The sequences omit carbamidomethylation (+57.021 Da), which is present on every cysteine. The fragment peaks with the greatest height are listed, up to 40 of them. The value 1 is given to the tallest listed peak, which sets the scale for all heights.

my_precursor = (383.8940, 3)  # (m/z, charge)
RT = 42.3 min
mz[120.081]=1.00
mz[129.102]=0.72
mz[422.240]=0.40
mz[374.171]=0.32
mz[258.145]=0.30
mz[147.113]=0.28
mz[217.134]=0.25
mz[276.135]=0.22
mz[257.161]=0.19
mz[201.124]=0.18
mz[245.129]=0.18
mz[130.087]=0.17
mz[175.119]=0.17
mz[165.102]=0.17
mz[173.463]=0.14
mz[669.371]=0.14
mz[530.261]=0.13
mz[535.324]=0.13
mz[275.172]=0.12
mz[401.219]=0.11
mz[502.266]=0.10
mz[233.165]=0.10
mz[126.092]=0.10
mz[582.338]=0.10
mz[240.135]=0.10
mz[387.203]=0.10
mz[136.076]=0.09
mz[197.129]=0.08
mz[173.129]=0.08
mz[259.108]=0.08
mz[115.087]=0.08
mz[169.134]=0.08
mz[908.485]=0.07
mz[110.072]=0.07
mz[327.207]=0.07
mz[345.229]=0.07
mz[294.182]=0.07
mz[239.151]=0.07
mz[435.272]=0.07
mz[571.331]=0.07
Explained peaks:
120.081 → imm. F
129.102 → y1-H2O
130.087 → y1-NH3
147.113 → y1
257.161 → y2-H2O
258.145 → y2-NH3
275.172 → y2
374.171 → int(PFE)
422.240 → y3
502.266 → int(KPFE)
535.324 → y4
908.485 → y7
ID: IKPFEIFQK
Confidence in the match: high, 99%
Mods: none; Monoisotopic mass: 1148.6594 Da; Precursor mass error: +0.7 ppm; Matched intensity: 55%; Cleavages seen: 5 of 8; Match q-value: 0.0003; Residues whose order the peaks leave open: I1-K2, P3-E5

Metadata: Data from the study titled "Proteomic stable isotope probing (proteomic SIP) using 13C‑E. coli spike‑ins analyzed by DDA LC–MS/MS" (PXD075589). Sample conditions: organism: mouse gut microbiome with Escherichia coli spike-in; material: feces peptides spiked with E. coli peptides; treatment: 13C-labeled E. coli peptide spike-in; dose: 2 atom% 13C. The protease used was trypsin. Mass spectrometer: Orbitrap Fusion. Fragmentation method: HCD.